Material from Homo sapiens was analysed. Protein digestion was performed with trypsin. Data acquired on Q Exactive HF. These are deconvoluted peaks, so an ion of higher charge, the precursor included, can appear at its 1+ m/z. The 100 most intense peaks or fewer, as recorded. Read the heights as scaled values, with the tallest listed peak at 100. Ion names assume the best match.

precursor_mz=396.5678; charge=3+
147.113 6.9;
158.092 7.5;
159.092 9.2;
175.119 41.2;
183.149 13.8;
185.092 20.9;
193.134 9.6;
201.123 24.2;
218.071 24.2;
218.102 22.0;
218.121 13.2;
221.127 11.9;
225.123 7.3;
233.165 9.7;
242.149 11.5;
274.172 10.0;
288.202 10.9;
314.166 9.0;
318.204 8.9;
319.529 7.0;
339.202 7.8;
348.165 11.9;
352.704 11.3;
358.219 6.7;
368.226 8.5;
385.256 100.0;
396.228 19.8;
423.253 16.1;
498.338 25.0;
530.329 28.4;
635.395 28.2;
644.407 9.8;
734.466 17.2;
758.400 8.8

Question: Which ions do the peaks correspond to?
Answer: [(175.119, "y1"), (288.202, "y2"), (385.256, "y3"), (193.134, "y3++"), (498.338, "y4"), (635.395, "y5"), (318.204, "y5++"), (734.466, "y6"), (158.092, "y1-NH3"), (368.226, "y3-NH3"), (423.253, "y7-NH3++"), (185.092, "a2"), (242.149, "int. LQ"), (339.202, "int. PLQ")]

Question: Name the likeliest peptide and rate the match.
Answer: DPLQVHLPLR
Confidence: 0.99

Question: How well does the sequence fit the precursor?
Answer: Error in ppm: -0.6 (calculated m/z 396.5680).

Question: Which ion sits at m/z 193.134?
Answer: m/z 193.134, ion y3++, the last 3 residues (PLR), charge 2+.